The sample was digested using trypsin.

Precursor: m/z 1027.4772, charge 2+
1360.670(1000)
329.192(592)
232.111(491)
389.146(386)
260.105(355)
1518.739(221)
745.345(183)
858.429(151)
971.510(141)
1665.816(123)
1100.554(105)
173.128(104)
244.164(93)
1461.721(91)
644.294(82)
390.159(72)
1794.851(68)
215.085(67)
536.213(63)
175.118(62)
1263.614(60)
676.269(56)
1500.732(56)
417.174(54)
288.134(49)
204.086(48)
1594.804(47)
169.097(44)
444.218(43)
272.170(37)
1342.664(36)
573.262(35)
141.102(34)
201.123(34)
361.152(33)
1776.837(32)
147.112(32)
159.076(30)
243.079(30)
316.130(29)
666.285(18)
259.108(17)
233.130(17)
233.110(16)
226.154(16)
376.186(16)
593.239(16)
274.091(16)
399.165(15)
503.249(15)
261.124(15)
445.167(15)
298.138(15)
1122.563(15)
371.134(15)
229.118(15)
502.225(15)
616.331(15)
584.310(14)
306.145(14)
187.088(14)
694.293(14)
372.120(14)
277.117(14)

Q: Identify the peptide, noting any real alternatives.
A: {"C(cam)VEFGTPYELLTAEDGPR": "99%"}

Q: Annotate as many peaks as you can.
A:
int GT: 159.08
y1: 175.12
int VE-CO: 201.12
int VE: 229.12
a2: 232.11
int PY-CO: 233.13
int EF-H2O: 259.11
b2: 260.11
int PY: 261.12
y2: 272.17
int EF: 277.12
int FGT-H2O: 288.13
int FGT: 306.15
y3: 329.19
a3: 361.15
b3-H2O: 371.13
int VEF: 376.19
b3: 389.15
y4: 444.22
int PYEL: 503.25
b4: 536.21
y5: 573.26
b5: 593.24
int PYELL: 616.33
y6: 644.29
b6-H2O: 676.27
y7: 745.35
y8: 858.43
y9: 971.51
y10: 1100.55
y11: 1263.61
y12-H2O: 1342.66
y12: 1360.67
y13: 1461.72
y14-H2O: 1500.73
y14: 1518.74
y15: 1665.82
y16-H2O: 1776.84
y16: 1794.85

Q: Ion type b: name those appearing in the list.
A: b2, b3, b4 and b5.